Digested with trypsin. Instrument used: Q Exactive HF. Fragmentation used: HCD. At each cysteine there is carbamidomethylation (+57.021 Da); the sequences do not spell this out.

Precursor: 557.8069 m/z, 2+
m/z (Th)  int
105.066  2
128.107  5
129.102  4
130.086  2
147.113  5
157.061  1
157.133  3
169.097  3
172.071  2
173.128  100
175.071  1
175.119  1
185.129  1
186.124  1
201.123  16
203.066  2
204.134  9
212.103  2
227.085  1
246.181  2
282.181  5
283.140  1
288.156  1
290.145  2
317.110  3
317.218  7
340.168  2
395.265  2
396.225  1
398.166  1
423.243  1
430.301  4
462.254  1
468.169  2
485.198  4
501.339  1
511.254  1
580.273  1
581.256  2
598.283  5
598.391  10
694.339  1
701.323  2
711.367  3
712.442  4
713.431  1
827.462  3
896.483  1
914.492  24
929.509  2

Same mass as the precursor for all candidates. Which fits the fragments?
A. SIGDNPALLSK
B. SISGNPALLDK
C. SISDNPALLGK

C. Matched ions (b and y): 3 for A, 5 for B and 10 for C.

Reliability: 0.99
Ion assignments: 173.13 = a2; 914.49 = y9; 201.12 = b2; 598.39 = y6; 204.13 = y2; 317.22 = y3; 147.11 = y1; 282.18 = PAL internal; 129.10 = y1-H2O; 430.30 = y4; 157.13 = AL-CO internal; 317.11 = SDN internal; 169.10 = PA internal; 827.46 = y8; 395.27 = PALL internal; 203.07 = SD internal; 130.09 = y1-NH3; 212.10 = NP internal; 186.12 = y2-H2O; 283.14 = NPA internal; 398.17 = DNPA internal; 288.16 = b3; 185.13 = AL internal; 501.34 = y5; 896.48 = y9-H2O; 175.07 = SD-CO internal; 396.23 = NPAL internal